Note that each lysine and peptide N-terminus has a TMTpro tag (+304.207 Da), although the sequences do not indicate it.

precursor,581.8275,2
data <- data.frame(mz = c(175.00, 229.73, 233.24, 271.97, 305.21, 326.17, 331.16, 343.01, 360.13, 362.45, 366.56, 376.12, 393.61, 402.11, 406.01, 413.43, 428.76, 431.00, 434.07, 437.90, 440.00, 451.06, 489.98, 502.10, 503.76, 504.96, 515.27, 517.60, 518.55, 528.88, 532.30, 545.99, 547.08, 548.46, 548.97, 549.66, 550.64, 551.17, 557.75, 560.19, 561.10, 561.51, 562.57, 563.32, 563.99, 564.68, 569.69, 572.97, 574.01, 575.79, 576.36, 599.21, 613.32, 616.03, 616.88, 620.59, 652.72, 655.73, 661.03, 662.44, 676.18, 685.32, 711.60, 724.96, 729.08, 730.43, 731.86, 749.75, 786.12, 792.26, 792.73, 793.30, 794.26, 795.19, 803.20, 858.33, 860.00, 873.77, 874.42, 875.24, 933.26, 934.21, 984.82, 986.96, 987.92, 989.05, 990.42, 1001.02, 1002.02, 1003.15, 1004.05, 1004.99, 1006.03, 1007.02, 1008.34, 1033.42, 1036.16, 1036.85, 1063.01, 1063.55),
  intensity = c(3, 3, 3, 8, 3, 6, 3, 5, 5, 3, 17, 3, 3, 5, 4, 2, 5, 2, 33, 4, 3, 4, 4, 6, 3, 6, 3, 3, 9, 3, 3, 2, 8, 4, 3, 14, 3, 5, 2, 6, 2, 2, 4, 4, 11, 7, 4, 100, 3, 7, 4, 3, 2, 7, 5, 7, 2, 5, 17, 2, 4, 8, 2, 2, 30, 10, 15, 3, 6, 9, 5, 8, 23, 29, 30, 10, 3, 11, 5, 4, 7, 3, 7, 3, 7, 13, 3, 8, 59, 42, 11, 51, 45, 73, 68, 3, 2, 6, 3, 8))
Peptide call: ELNAAANR 99%
Modifications: only the fixed ones
Intensity explained: 23%
Bonds covered: 6 of 7
Observed mass: 1161.640 Da
Peak identities: 175.00 y1, 431.00 y4, 502.10 y5, 616.03 y6, 729.08 y7, 434.07 b1, 547.08 b2, 661.03 b3, 803.20 b5, 786.12 b5-NH3, 406.01 a1, 572.97 prec-H2O++

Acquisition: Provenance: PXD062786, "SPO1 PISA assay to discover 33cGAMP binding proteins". Organism: Bacillus phage SPO1. Sample conditions: material: phage-infected cell lysate; extract: soluble protein after heat treatment (PISA); multiplexed conditions: buffer control, 3′3′-cGAMP 200 µM, 3′3′-cGG 200 µM; heat gradient 48–58 °C. The protein sample was treated with trypsin for digestion. Recorded with CID fragmentation (instrument: Orbitrap Eclipse). MS2 resolution: low (0.5 m/z tolerance).